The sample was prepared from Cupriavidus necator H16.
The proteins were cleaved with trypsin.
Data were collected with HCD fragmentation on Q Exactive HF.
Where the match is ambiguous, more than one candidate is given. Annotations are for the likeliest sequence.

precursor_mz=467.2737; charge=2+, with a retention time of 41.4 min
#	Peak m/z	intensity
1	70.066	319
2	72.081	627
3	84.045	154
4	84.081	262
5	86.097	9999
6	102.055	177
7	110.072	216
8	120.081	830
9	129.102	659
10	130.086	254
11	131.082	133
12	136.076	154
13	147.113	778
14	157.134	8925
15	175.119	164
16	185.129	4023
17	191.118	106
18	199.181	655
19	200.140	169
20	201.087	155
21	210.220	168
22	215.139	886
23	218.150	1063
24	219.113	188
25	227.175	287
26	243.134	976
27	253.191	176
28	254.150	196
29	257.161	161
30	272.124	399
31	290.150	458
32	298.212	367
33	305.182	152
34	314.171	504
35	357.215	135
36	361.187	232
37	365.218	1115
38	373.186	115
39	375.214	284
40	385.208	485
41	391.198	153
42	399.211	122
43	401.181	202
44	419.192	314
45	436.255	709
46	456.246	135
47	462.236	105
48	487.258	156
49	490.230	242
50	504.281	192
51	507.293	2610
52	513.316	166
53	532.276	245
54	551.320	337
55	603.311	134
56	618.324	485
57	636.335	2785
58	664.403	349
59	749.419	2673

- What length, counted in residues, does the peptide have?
  Length: 9 residues.

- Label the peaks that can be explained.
  147.113 y1 +K
218.150 y2 +A
365.218 y3 +F
436.255 y4 +A
507.293 y5 +A
254.150 y5 2+
636.335 y6 +E
749.419 y7 +L
375.214 y7 2+
185.129 b2 +AL
298.212 b3 +L
129.102 y1-H2O
130.086 y1-NH3
200.140 y2-H2O
618.324 y6-H2O
551.320 b6-H2O
157.134 a2
191.118 internal AF-CO
199.181 internal LL-CO
201.087 internal EA
215.139 internal LE-CO
219.113 internal AF
227.175 internal LL
243.134 internal LE
272.124 internal EAA
290.150 internal AAF
314.171 internal LEA
361.187 internal AAFA
385.208 internal LEAA
419.192 internal EAAF
84.045 Imm-E-H2O
84.081 Imm-K-NH3
86.097 Imm-L/I
102.055 Imm-E
120.081 Imm-F

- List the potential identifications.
    ALLEAAFAK (prob. 99%)